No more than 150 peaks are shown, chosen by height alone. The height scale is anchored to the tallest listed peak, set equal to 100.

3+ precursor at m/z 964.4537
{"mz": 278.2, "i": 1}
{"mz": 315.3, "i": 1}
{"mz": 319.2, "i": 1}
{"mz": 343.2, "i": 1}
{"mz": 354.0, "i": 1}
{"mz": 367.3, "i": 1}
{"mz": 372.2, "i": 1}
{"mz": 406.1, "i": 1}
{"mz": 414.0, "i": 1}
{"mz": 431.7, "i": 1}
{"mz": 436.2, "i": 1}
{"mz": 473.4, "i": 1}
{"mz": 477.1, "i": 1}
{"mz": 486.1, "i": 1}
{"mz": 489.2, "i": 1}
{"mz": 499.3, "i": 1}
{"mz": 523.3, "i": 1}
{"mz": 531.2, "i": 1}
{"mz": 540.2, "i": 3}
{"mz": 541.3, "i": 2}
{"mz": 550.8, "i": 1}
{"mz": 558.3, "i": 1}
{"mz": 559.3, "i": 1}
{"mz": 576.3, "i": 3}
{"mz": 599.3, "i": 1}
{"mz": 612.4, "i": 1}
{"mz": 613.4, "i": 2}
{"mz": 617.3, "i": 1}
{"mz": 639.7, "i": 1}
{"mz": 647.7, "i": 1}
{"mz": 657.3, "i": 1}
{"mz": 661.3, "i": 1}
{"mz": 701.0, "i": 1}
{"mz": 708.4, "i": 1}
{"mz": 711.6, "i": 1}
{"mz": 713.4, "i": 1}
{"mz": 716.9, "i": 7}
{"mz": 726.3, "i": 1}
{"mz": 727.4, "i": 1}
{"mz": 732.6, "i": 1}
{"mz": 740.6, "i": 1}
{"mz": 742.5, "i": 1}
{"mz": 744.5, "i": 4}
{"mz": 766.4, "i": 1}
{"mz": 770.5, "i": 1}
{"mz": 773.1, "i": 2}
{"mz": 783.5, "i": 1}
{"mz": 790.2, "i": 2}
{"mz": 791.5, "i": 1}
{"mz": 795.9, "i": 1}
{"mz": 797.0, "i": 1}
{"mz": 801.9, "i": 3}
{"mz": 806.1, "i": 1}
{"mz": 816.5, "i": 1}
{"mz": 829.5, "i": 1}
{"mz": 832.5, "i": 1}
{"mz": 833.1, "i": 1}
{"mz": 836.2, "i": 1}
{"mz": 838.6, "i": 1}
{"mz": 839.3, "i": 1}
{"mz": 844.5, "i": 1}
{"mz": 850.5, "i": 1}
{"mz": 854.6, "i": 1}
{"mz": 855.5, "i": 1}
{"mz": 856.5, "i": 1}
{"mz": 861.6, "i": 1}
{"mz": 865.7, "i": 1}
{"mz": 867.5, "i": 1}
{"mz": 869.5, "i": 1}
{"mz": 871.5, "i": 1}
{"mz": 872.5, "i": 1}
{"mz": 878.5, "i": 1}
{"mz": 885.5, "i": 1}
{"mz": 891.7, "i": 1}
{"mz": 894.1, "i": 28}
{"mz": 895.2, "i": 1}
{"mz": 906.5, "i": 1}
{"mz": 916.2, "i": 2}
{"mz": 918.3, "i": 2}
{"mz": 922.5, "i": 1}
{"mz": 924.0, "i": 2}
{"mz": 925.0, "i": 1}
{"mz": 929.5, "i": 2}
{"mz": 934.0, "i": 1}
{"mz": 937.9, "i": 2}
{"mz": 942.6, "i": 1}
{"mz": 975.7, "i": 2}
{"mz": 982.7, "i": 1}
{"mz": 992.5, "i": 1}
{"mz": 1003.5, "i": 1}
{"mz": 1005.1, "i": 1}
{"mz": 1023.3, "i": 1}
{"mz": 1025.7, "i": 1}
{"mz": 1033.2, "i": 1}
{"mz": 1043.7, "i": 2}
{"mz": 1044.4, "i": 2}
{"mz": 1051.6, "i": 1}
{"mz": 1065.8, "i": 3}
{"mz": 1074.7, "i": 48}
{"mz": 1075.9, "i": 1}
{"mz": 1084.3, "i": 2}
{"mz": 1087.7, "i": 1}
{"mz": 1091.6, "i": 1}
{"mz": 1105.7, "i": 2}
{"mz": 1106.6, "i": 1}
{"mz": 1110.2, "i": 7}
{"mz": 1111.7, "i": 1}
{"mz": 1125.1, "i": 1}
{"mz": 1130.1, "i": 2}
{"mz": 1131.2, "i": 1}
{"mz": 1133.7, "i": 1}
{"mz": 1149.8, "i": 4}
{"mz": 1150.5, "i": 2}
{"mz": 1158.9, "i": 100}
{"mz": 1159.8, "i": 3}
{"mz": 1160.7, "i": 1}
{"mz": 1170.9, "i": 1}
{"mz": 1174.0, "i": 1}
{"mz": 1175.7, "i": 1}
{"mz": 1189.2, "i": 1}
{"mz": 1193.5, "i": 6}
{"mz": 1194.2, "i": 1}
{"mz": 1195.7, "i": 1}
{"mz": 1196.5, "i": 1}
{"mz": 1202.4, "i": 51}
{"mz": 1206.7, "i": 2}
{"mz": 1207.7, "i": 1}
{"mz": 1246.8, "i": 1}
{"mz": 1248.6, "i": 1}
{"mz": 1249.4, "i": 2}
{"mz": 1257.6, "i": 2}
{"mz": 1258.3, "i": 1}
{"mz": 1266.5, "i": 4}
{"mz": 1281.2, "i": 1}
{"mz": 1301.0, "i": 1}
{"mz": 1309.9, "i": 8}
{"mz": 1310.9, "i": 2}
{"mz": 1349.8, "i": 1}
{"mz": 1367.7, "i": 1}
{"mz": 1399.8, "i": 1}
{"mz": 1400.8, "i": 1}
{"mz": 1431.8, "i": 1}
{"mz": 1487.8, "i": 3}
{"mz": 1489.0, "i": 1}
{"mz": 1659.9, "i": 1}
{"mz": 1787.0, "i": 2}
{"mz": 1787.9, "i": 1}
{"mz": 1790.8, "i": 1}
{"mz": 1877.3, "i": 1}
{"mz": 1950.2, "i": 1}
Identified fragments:
| m/z | ion |
|---|---|
| 1043.7 | y9 |
| 1206.7 | y10 +Y |
| 1487.8 | y12 +SH[Carbamidomethyl] |
| 894.1 | y15^2 +PSD |
| 1074.7 | y18^2 +PTY |
| 716.9 | y18^3 |
| 1110.2 | y19^2 +A |
| 1158.9 | y20^2 +P |
| 773.1 | y20^3 |
| 1202.4 | y21^2 +S |
| 1266.5 | y22^2 +Q |
| 1309.9 | y23^2 +S |
| 576.3 | b6 |
| 744.5 | b8 +PA |
| 1105.7 | b11 +PTY |
| 1065.8 | y18-H2O^2 |
| 1149.8 | y20-H2O^2 |
| 1106.6 | b11 M+1 |
| 1207.7 | y10 M+1 |
| 1489.0 | y12 M+1 |
Candidate: SSVSQSPAPTYPSDSH[Carbamidomethyl]YTSLEQNVPR (60%); SSVSQSPAPTYPSD[Carbamidomethyl]SHYTSLEQNVPR (10%)
Observed mass: 2890.339 Da

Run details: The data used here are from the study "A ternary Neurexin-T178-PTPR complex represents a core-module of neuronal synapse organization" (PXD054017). Species in the dataset: Mus musculus and Rattus norvegicus. Recorded for this sample: material: brain membrane fraction; treatment: affinity purification with anti-RTN4R; method: Orbitrap Elite, CID top10. Cleaved with trypsin. Fragments were measured at unit resolution, so match them within 0.5 m/z.